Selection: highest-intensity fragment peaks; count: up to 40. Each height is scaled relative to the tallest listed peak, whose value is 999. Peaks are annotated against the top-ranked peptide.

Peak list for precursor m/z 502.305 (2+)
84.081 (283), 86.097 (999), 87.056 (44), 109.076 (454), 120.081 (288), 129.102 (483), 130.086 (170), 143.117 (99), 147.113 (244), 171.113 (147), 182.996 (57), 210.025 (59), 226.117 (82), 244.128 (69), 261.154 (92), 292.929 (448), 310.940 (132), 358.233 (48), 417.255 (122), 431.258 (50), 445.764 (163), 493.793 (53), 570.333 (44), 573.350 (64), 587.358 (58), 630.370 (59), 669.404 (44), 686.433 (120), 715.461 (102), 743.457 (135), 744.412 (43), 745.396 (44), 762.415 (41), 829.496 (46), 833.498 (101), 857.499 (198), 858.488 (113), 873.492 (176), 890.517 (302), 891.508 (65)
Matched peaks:
147.113	y1
261.154	y2
431.258	y4
587.358	y5
686.433	y6
833.498	y7
890.517	y8
445.764	y8(2+)
171.113	b2
417.255	b4
573.350	b5
630.370	b6
743.457	b7
857.499	b8
129.102	y1-H2O
130.086	y1-NH3
244.128	y2-NH3
570.333	y5-NH3
669.404	y6-NH3
873.492	y8-NH3
143.117	a2
715.461	a7
493.793	parent-NH3(2+)
84.081	imm K-NH3
86.097	imm L/I
87.056	imm N
120.081	imm F
Call: LGFVRGLNK
Estimated probability: 0.99
Alternatives: n/a
Intensity explained: 74%
Bond coverage: 8 of 8
Precursor neutral mass: 1002.595 Da

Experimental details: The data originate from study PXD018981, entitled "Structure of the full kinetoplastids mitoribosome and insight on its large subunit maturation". The study's record names Leishmania tarentolae and Trypanosoma cruzi cruzi. Proteins were cut into peptides with trypsin. Data acquired on Q Exactive.